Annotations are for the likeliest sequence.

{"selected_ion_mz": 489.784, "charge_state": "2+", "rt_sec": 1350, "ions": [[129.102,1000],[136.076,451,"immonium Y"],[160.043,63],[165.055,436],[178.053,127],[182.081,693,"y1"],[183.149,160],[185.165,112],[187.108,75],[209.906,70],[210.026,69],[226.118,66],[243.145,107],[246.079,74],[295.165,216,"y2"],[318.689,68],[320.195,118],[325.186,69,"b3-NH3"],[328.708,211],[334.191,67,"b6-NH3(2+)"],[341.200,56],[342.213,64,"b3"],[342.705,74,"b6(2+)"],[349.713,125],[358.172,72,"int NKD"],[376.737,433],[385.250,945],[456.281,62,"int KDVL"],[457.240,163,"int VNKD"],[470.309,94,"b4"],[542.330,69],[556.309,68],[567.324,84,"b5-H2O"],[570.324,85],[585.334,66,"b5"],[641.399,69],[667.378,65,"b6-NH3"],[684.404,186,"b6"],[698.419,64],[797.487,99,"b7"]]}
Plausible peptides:
- KVNKDVLY: 0.95
Mods: none
Intensity explained: 35%
Precursor neutral mass: 977.553 Da

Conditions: Organism: Macrostomum lignano. The sample: strain: DV1; material: adhesive footprints. Protease for the digest: chymotrypsin. For these measurements the instrument was Q Exactive and fragmentation was done by HCD.